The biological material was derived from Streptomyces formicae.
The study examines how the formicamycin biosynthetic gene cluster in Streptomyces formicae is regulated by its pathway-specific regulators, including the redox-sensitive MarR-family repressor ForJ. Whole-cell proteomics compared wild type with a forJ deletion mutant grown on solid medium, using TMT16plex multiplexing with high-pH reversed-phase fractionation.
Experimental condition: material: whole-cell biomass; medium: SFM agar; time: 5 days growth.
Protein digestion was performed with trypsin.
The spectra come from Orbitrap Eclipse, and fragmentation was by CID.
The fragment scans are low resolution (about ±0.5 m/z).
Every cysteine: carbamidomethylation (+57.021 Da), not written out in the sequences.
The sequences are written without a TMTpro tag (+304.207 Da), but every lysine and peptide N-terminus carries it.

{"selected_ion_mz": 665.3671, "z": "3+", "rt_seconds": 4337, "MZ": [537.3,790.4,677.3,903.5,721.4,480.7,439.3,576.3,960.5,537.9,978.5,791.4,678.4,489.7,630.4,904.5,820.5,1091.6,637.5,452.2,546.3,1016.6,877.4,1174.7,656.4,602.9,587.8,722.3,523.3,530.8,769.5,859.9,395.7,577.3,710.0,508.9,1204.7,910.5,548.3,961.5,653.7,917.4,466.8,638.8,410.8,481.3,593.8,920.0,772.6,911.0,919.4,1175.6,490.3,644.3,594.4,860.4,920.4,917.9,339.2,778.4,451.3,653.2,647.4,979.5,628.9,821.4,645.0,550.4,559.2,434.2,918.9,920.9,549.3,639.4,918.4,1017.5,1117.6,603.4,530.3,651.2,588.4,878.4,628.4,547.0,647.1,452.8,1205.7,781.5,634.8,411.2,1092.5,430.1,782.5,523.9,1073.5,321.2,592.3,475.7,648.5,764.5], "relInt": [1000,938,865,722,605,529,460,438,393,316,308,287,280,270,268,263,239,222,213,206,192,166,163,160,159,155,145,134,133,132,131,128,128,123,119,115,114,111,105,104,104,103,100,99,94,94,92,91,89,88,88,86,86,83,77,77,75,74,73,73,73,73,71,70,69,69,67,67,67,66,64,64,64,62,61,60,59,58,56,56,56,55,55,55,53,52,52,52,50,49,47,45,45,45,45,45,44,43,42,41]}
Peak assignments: 439.3 (y3) | 576.3 (y4) | 677.3 (y5) | 790.4 (y6) | 395.7 (y6++) | 903.5 (y7) | 452.2 (y7++) | 1016.6 (y8) | 508.9 (y8++) | 1117.6 (y9) | 1174.7 (y10) | 587.8 (y10++) | 637.5 (y11++) | 434.2 (b1) | 592.3 (b3) | 721.4 (b4) | 820.5 (b5) | 877.4 (b6) | 978.5 (b7) | 489.7 (b7++) | 1091.6 (b8) | 546.3 (b8++) | 1204.7 (b9) | 602.9 (b9++) | 710.0 (b11++) | 778.4 (b12++) | 859.9 (b13++) | 910.5 (b14++) | 960.5 (b7-H2O) | 480.7 (b7-H2O++) | 537.3 (b8-H2O++) | 769.5 (b12-H2O++) | 577.3 (y4 13C) | 678.4 (y5 13C) | 722.3 (b4 13C) | 791.4 (y6 13C) | 821.4 (b5 13C) | 878.4 (b6 13C) | 904.5 (y7 13C) | 961.5 (b7-H2O 13C) | 979.5 (b7 13C) | 1017.5 (y8 13C) | 1092.5 (b8 13C) | 1175.6 (y10 13C) | 1205.7 (b9 13C)
Rank 1: ETGEVGTLLITHYTR (0.99)
Molecular formula: C82[13C]7H145N21[15N]2O28; Error: -0.5 ppm; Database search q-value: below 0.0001; Residues whose order the peaks leave open: T2-G3